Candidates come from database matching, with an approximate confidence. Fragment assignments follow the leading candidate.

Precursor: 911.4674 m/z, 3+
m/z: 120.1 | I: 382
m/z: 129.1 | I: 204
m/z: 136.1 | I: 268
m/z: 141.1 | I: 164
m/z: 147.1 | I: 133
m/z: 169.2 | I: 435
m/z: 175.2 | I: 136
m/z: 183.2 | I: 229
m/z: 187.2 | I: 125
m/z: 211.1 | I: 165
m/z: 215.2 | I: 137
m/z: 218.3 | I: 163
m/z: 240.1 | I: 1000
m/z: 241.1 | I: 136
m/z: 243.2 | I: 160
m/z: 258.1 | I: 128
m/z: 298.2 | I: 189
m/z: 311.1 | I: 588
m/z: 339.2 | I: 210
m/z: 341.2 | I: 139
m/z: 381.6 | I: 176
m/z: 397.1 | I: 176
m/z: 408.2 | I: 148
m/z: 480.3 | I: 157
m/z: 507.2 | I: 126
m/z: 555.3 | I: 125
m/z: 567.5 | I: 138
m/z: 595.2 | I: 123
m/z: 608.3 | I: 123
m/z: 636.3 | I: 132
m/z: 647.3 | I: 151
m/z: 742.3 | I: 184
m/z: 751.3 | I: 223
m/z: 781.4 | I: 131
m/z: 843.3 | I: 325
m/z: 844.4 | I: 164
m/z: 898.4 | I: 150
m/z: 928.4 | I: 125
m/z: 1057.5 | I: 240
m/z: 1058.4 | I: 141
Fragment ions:
* 147.1 = y1+
* 218.3 = y2+
* 183.2 = y3++
* 480.3 = y4+
* 595.2 = y5+
* 298.2 = y5++
* 742.3 = y6+
* 843.3 = y7+
* 1057.5 = y9+
* 169.2 = b2+
* 240.1 = b3+
* 311.1 = b4+
* 408.2 = b5+
* 507.2 = b6+
* 608.3 = b7+
* 129.1 = y1-H2O+
* 647.3 = b8-H2O+
* 141.1 = a2+
* 120.1 = imm. F
* 844.4 = y7+ 13C
* 1058.4 = y9+ 13C
Matches:
#1 (+26)-AAAAPVTGPLADFPIQETITFDDFAK (0.90)
Modifications: an acetaldehyde adduct on the N-terminus | Calculated mass: 2731.3745 Da | Error: +2.1 ppm | Share of listed intensity explained: 64% | Backbone bonds with an ion: 14 of 25 | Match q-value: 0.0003 | Neutral mass: 2731.380 Da

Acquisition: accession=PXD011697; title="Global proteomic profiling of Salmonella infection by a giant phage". Species sampled: Salmonella phage SPN3US. Digestion was done with trypsin. These spectra were measured on Orbitrap Fusion Lumos. Low-resolution MS/MS; allow 0.5 m/z on fragment masses.